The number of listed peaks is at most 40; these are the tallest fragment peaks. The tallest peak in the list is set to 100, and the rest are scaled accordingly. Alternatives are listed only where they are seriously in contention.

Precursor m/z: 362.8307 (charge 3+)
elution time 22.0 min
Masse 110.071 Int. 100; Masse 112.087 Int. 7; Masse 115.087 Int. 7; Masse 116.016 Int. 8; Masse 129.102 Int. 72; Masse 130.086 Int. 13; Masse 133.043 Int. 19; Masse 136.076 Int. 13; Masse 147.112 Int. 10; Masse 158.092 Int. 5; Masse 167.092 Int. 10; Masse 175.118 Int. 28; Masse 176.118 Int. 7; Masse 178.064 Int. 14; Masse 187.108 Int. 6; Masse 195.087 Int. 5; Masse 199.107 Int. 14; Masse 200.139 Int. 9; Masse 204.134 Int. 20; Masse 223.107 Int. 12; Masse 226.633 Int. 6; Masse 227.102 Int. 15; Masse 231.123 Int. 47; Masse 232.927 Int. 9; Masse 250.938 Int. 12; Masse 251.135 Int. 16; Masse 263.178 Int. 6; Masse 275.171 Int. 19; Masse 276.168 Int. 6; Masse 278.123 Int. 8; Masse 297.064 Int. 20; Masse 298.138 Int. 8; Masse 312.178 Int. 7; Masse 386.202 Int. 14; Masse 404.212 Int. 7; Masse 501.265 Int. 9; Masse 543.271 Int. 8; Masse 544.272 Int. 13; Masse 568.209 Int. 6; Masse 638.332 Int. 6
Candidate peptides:
* C[Carbamidomethyl]C[Carbamidomethyl]KHPE[Carbamidomethyl]AK (more likely than not, 65%)
* another sequence or form (less likely, 35%)
Precursor neutral mass: 1085.470 Da
Assigned peaks:
Masse 110.071 Int. 100 = Imm-H; Masse 112.087 Int. 7 = unknown; Masse 115.087 Int. 7 = unknown; Masse 116.016 Int. 8 = unknown; Masse 129.102 Int. 72 = y1-H2O; Masse 130.086 Int. 13 = y1-NH3; Masse 133.043 Int. 19 = a1; Masse 136.076 Int. 13 = unknown; Masse 147.112 Int. 10 = y1; Masse 158.092 Int. 5 = unknown; Masse 167.092 Int. 10 = unknown; Masse 175.118 Int. 28 = unknown; Masse 176.118 Int. 7 = unknown; Masse 178.064 Int. 14 = unknown; Masse 187.108 Int. 6 = unknown; Masse 195.087 Int. 5 = unknown; Masse 199.107 Int. 14 = unknown; Masse 200.139 Int. 9 = y2-H2O; Masse 204.134 Int. 20 = unknown; Masse 223.107 Int. 12 = unknown; Masse 226.633 Int. 6 = unknown; Masse 227.102 Int. 15 = unknown; Masse 231.123 Int. 47 = unknown; Masse 232.927 Int. 9 = unknown; Masse 250.938 Int. 12 = unknown; Masse 251.135 Int. 16 = y4 2+; Masse 263.178 Int. 6 = unknown; Masse 275.171 Int. 19 = unknown; Masse 276.168 Int. 6 = unknown; Masse 278.123 Int. 8 = unknown; Masse 297.064 Int. 20 = unknown; Masse 298.138 Int. 8 = unknown; Masse 312.178 Int. 7 = unknown; Masse 386.202 Int. 14 = y3-H2O; Masse 404.212 Int. 7 = y3; Masse 501.265 Int. 9 = y4; Masse 543.271 Int. 8 = unknown; Masse 544.272 Int. 13 = unknown; Masse 568.209 Int. 6 = b4-H2O; Masse 638.332 Int. 6 = unknown

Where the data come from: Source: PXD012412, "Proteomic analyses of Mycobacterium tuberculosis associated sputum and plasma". The study covers Mycobacterium tuberculosis and Homo sapiens. Conditions of this sample: extract: FASP tryptic digest. The protease here was trypsin. Acquired on Q Exactive with HCD.